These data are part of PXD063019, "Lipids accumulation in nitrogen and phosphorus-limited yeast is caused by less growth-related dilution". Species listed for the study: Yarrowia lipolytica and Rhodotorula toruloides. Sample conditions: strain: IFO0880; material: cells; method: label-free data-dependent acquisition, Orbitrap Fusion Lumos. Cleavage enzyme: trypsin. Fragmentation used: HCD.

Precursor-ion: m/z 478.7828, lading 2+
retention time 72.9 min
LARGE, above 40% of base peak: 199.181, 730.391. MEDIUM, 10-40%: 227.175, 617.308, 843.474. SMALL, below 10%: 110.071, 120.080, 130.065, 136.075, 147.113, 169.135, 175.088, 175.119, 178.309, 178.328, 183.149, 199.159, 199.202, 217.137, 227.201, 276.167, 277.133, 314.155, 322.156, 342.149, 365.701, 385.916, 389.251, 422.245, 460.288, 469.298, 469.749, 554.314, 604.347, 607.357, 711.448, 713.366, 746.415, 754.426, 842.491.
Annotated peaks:
m/z 175.119: y1
m/z 199.181: a2
m/z 227.175: b2
m/z 276.167: y2
m/z 314.155: internal LC[Nethylmaleimide]-CO
m/z 342.149: internal LC[Nethylmaleimide]
m/z 365.701: y5^2+
m/z 389.251: y3
m/z 422.245: y6^2+
m/z 617.308: y4
m/z 713.366: y5-NH3
m/z 730.391: y5
m/z 843.474: y6
Possible peptides:
1. LLLC[Nethylmaleimide]LTR (very strong)
Chemical formula: C43H77N11O11S
Error: -1.5 ppm
Share of listed intensity explained: 81%
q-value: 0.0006
Neutral mass: 955.551 Da
Order not fixed by the main ion series: none